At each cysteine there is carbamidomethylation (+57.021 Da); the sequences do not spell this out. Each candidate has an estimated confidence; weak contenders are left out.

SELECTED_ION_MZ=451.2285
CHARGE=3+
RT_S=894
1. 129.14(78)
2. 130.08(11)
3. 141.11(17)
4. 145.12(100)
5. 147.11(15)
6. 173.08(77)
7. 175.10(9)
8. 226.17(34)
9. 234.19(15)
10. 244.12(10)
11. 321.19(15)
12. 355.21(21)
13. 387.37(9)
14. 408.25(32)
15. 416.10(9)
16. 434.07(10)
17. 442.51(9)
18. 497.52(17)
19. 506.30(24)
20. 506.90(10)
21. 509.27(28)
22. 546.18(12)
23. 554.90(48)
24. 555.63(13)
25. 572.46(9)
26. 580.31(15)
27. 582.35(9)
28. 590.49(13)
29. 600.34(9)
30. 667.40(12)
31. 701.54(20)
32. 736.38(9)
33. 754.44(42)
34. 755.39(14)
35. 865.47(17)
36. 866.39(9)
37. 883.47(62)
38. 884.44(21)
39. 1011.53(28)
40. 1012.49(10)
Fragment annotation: y(1) at 147.11, y(2) at 234.19, y(3) at 321.19, y(4) at 408.25, y(5) at 509.27, y(6) at 580.31, y(7) at 667.40, y(8) at 754.44, y(9) at 883.47, y(9)²⁺ at 442.51, y(10) at 1011.53, y(10)²⁺ at 506.30, y(11)²⁺ at 554.90, y(12)²⁺ at 590.49, b(2) at 173.08, b(3) at 244.12, y(1)-H2O at 129.14, y(8)-H2O at 736.38, b(3)-H2O at 226.17, a(2) at 145.12, y(8) M+1 at 755.39, y(9) M+1 at 884.44, y(10) M+1 at 1012.49
Best hit: TAAPKESSATSSSK (prob. 99%)
Modified residues: none
Chemical formula: C54H94N16O24
Bond coverage: 12 of 13
Protein: Nascent polypeptide-associated complex subunit alpha, muscle-specific form (Naca, P70670)
Species: Mus musculus
Measured neutral mass: 1350.664 Da
Residues the ladder does not order: T1-A2

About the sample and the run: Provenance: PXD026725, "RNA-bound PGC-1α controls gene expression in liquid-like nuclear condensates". This one is from Mus musculus. Digest: trypsin. The fragment scans are low resolution (about ±0.5 m/z).